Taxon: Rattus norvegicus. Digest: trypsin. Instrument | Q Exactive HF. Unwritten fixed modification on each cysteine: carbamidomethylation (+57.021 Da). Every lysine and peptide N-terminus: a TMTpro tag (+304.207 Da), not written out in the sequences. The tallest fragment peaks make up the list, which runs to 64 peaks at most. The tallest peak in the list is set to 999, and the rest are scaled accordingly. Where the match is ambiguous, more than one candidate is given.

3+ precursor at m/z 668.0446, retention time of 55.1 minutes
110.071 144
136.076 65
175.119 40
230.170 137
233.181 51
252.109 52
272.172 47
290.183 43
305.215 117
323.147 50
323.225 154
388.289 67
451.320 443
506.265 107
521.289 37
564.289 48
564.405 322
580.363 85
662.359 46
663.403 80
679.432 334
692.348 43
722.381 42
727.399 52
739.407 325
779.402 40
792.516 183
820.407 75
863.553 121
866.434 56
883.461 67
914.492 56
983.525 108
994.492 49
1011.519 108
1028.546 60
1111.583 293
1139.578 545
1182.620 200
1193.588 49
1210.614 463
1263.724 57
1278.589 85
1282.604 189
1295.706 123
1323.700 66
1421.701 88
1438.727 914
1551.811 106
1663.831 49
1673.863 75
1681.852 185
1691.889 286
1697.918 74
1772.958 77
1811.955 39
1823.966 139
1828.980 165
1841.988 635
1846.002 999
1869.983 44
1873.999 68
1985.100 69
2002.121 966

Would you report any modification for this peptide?
No, none.

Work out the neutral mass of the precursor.
The calculation (m/z − 1.00728) × 3 returns 2001.112 Da.

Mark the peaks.
451.320 → y1 +K
564.405 → y2 +L
679.432 → y3 +D
792.516 → y4 +L
863.553 → y5 +A
1263.724 → y9
739.407 → b3 +RYD
883.461 → b5 +GS
1011.519 → b6 +Q
506.265 → b6^2
1139.578 → b7 +Q
1210.614 → b8 +A
1323.700 → b9 +L
662.359 → b9^2
1438.727 → b10 +D
1551.811 → b11 +L
722.381 → b3-17
779.402 → b4-17
866.434 → b5-17
994.492 → b6-17
1193.588 → b8-17
1421.701 → b10-17
983.525 → a6
1111.583 → a7
1182.620 → a8
1295.706 → a9
2002.121 → precursor
136.076 → Imm-Y
305.215 → cleaved tag

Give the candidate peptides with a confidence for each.
- RYDGSQQALDLK - 0.99

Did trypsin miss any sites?
It contains 1, located after R1.

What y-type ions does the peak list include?
y1, y2, y3, y4, y5 and y9.

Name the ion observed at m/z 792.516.
The signal at m/z 792.516 is annotated y4: the last 4 residues (LDLK), charge 1+.